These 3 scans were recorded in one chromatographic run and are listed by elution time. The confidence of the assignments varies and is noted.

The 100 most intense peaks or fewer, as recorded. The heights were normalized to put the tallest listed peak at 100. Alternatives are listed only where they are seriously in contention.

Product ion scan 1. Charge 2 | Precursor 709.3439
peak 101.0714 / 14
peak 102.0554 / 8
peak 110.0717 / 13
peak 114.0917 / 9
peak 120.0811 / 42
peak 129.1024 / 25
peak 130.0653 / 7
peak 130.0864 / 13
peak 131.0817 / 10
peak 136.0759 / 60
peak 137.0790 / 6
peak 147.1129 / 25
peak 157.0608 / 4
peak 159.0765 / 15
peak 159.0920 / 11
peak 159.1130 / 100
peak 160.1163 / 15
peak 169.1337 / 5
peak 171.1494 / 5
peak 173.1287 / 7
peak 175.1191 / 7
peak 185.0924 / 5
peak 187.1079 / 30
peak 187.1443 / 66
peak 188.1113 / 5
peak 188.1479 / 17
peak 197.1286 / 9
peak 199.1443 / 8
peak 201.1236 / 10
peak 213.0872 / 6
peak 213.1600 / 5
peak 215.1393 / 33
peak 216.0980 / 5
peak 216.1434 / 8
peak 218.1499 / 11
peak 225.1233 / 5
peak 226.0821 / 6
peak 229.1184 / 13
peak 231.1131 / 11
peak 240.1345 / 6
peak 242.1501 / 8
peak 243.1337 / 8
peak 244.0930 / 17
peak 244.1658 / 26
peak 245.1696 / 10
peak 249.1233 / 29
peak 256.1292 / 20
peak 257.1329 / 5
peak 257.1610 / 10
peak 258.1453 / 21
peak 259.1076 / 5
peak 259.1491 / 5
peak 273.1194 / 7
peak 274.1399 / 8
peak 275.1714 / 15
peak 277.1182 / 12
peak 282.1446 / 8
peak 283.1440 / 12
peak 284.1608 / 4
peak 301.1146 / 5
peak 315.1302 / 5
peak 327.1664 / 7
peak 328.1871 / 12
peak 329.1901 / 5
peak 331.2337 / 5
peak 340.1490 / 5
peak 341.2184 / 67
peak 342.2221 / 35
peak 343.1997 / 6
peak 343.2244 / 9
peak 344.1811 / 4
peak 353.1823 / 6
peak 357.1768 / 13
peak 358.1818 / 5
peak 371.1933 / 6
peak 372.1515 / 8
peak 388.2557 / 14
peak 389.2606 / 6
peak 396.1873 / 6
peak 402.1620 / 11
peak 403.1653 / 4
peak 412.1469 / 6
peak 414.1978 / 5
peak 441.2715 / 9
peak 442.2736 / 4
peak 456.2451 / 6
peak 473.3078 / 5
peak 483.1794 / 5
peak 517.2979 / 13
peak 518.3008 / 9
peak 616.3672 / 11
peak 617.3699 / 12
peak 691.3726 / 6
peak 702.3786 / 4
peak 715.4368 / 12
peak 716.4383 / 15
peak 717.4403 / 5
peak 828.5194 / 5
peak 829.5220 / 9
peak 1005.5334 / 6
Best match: EFYFQNDAAIAK with an M+1 precursor
Reliability: 90%
Peak assignments: y1 at 147.1129 | y2 at 218.1499 | y3 at 331.2337 | y5 at 473.3078 | y7 at 702.3786 | b2 at 277.1182 | y1-H2O at 129.1024 | y1-NH3 at 130.0864 | y2-NH3 at 201.1236 | b2-H2O at 259.1076 | a1 at 102.0554 | a2 at 249.1233 | Q immonium at 101.0714 | F immonium at 120.0811 | Y immonium at 136.0759 | Y immonium 13C at 137.0790

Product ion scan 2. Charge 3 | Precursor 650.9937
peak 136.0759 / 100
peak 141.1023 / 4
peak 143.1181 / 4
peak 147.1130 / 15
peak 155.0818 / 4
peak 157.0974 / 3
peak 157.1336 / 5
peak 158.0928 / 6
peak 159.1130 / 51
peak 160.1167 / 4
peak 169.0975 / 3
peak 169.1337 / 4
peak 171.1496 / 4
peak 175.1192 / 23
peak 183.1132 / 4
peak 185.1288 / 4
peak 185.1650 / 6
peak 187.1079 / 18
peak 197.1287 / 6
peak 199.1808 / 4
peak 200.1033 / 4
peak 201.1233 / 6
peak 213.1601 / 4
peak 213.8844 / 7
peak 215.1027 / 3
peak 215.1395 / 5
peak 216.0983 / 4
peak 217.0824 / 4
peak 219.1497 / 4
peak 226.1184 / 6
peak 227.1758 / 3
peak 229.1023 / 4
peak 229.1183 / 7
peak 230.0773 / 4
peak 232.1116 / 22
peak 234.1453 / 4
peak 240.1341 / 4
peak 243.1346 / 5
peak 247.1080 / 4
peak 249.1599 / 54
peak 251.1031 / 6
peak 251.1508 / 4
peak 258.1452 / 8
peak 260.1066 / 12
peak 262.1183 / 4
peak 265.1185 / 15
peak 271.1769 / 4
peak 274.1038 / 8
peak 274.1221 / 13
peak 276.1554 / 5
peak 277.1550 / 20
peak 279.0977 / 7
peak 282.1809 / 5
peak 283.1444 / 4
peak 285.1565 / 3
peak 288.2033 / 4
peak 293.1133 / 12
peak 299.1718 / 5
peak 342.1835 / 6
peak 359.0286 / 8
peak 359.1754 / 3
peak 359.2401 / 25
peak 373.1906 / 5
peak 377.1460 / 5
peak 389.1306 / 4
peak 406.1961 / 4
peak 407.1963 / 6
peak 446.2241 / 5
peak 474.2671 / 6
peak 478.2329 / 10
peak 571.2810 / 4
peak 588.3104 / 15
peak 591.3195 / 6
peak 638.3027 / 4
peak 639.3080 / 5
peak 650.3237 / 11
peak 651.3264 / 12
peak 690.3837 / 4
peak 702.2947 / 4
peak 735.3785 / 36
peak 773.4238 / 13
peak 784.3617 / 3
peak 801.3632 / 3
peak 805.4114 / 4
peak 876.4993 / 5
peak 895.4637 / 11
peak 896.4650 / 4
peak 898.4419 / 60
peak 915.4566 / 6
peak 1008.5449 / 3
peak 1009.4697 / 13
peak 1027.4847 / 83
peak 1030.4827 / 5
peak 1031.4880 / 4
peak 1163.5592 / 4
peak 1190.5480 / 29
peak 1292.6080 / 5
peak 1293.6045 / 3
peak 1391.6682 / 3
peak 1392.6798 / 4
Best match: SVIC[Carbamidomethyl]VVEDDKDVIAMEK with an M+1 precursor
Reliability: 99%
Peak assignments: y1 at 147.1130 | y2 at 276.1554 | y3 at 407.1963 | y4 at 478.2329 | y5 at 591.3195 | y6 at 690.3837 | y7 at 805.4114 | y10 at 1163.5592 | y11 at 1292.6080 | y12 at 1391.6682 | b2 at 187.1079 | y2-H2O at 258.1452 | b2-H2O at 169.0975 | b3-H2O at 282.1809 | a2 at 159.1130 | a2 13C at 160.1167 | y11 13C at 1293.6045 | y12 13C at 1392.6798

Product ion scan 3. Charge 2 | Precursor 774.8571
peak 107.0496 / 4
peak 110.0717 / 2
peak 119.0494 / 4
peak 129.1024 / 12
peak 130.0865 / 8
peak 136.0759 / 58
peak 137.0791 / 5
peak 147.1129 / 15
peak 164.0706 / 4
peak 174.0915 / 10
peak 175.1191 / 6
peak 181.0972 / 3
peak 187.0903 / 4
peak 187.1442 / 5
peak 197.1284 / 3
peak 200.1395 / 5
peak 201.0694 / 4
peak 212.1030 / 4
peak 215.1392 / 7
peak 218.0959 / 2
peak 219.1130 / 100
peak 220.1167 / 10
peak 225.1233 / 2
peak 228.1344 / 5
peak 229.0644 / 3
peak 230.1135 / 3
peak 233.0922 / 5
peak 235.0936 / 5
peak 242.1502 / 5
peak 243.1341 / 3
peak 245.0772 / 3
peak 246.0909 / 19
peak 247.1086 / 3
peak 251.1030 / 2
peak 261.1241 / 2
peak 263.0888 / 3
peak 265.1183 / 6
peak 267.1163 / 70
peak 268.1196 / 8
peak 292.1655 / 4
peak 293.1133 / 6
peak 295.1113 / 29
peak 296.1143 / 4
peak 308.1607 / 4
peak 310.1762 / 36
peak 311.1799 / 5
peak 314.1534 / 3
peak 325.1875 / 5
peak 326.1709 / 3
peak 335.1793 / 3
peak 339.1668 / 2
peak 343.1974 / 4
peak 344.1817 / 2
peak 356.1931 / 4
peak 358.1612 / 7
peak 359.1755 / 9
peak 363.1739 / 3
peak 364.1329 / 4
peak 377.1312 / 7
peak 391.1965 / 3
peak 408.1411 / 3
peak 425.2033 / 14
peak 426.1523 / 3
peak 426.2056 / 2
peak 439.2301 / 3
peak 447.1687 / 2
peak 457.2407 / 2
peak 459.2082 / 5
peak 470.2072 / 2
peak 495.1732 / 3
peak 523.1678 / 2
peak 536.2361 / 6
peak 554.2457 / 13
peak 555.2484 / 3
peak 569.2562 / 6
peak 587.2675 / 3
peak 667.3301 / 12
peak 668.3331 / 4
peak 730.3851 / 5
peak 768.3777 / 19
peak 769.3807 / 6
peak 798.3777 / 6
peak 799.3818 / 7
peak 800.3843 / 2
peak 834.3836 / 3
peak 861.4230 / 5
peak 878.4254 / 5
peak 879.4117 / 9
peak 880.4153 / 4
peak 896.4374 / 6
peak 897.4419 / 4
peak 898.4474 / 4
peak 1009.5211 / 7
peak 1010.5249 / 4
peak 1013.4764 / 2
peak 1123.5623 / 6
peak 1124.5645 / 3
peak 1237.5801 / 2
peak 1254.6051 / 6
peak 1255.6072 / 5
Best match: no reliable match

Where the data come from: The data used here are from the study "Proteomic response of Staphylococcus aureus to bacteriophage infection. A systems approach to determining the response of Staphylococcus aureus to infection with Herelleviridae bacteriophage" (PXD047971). Organism of origin: Staphylococcus aureus. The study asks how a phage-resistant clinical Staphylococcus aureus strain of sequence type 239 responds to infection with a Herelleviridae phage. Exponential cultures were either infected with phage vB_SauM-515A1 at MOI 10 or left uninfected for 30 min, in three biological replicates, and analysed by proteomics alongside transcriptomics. Recorded for this sample: strain: SA191REV (sequence type 239); material: cells; medium: LB. The proteins had been digested by trypsin. The mass spectrometer was Q Exactive HF.